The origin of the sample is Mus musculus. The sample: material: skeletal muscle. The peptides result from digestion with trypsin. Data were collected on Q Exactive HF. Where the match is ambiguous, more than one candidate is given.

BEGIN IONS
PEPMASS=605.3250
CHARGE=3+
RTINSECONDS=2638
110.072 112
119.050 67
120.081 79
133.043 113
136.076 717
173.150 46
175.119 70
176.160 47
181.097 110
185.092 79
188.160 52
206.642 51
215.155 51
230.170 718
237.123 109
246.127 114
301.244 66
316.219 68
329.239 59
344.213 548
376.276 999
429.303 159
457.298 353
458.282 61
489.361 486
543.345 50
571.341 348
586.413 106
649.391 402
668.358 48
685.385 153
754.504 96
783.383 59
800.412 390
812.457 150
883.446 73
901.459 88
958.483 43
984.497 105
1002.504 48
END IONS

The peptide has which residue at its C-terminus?
K, lysine.

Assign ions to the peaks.
376.276,y1
230.170,whole tag
136.076,Y immonium
344.213,b1
489.361,y2
649.391,y3
800.412,b5
457.298,b2
571.341,b3
429.303,a2
685.385,b4
812.457,y4
133.043,C(cam) immonium
984.497,b7-H2O
901.459,b6
883.446,b6-H2O
316.219,a1
783.383,b5-NH3
543.345,a3
1002.504,b7
668.358,b4-NH3

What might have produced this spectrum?
1) (+229.16)-NINNDTTYC(+57.02)IK(+229.16) - secure, 99%

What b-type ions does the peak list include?
b1, b2, b3, b4, b5, b6 and b7.

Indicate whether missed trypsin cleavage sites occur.
Count: 0.